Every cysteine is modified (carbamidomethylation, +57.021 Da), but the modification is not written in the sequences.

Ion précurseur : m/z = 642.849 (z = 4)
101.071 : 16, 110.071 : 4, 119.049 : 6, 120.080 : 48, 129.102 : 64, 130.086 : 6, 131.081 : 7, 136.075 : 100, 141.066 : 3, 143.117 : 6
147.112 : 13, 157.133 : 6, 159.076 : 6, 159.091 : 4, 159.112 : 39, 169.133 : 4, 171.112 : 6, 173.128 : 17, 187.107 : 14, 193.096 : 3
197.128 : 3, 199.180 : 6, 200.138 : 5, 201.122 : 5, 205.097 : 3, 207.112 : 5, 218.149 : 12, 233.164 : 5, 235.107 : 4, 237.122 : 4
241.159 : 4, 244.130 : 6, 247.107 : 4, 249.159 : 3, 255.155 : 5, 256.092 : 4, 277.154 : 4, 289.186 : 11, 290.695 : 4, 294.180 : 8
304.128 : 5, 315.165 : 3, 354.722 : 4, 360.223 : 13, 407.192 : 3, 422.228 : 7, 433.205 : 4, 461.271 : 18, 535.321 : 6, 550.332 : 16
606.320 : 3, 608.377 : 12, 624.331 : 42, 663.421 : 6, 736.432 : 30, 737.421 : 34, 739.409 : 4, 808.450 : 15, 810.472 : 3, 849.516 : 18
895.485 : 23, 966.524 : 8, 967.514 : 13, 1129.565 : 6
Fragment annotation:
147.112 → y1
218.149 → y2
289.186 → y3
360.223 → y4
187.107 → b2
255.155 → b5^2
608.377 → b6
736.432 → b7
849.516 → b8
129.102 → y1-H2O
130.086 → y1-NH3
200.138 → y2-H2O
201.122 → y2-NH3
159.112 → a2
131.081 → int(GT-CO)
141.066 → int(GT-H2O)
143.117 → int(GL-CO)
159.076 → int(GT)
169.133 → int(PV-CO)
171.112 → int(GL)
197.128 → int(PV)
205.097 → int(FG)
207.112 → int(YA-CO)
235.107 → int(YA)
249.159 → int(LY-CO)
277.154 → int(LY)
294.180 → int(PPV)
535.321 → int(PPVQL)
101.071 → imm Q
120.080 → imm F
136.075 → imm Y
Peptide call: SVKPPVQLFGLEGTYASALYSAAAK (highly likely, 90%)
Mods: none; Calculated mass: 2567.3635 Da; Share of listed intensity explained: 62%; Bond coverage: 9 of 24; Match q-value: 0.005; Measured neutral mass: 2567.367 Da

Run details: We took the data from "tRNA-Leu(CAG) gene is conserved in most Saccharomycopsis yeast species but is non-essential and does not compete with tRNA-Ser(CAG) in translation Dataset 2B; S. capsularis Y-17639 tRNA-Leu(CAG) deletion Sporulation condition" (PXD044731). Species of origin: Saccharomycopsis capsularis. Sample details: strain: NRRL Y-17639; genotype: tRNA-Leu(CAG) deletion; material: cells; treatment: sporulation condition; medium: YM agar; time: 24 days at 25 °C. Protease used: trypsin. The data come from Q Exactive. The software merged each recognised isotope cluster into one peak at charge 1.